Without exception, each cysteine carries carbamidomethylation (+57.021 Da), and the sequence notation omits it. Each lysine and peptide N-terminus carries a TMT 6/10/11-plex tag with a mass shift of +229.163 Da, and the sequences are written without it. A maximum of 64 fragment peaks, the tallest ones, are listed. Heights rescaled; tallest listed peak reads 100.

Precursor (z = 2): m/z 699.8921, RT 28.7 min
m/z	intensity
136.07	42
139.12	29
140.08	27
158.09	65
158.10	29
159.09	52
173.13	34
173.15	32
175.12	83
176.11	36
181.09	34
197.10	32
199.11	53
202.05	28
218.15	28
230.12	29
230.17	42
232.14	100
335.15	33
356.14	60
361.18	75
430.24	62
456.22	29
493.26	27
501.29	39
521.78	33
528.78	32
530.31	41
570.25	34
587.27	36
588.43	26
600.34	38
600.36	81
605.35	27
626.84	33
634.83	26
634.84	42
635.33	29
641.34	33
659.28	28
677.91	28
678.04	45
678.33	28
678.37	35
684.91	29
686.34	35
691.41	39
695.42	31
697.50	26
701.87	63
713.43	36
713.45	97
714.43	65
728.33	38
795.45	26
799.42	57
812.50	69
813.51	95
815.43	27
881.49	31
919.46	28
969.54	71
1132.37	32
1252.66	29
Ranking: {"AEAVLVPEEGR": "confident, 99%"}
Modified residues: only the fixed ones | Formula: C58[13C]4H104N15[15N]O20 | Monoisotopic mass: 1397.7717 Da | Precursor mass error: -1.5 ppm | Share of listed intensity explained: 38% | Bonds covered: 8 of 10 | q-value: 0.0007 | From protein: Uncharacterized protein (HaLaN_03777, A0A699YRB1) | Order taken from the database: A1-E2, P7-E8
Identified fragments: 175.12 is y1 | 232.14 is y2 | 361.18 is y3 | 587.27 is y5 | 686.34 is y6 | 799.42 is y7 | 969.54 is y9 | 430.24 is b2 | 501.29 is b3 | 600.36 is b4 | 713.45 is b5 | 812.50 is b6 | 158.09 is y1-NH3 | 570.25 is y5-NH3 | 695.42 is b5-H2O | 356.14 is internal PEE | 230.17 is cleaved tag

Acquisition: The study profiles the proteins of extracellular vesicles isolated from the culture medium of the microalga Haematococcus pluvialis at three growth stages (green vegetative motile, green nonmotile, red nonmotile cyst), grown under high light and sodium acetate stress. Two biological replicates per stage were TMT-labelled, pooled, and fractionated by HPLC before LC-MS/MS. EVs isolated from culture medium; proteins extracted with an exosome protein kit, reduced with DTT, alkylated with iodoacetamide, trypsin digested, C18 desalted, TMT labelled, HPLC fractionated, LC-MS/MS, MaxQuant. The sample: organism: Haematococcus pluvialis; material: extracellular vesicles from culture medium; treatment: high light (350 µmol/m2/s) and sodium acetate (45 mM) stress; extract: exosome protein extraction kit, tryptic peptides; method: TMT labelling, HPLC fractionation, LC-MS/MS. Peptides were generated by digestion with trypsin.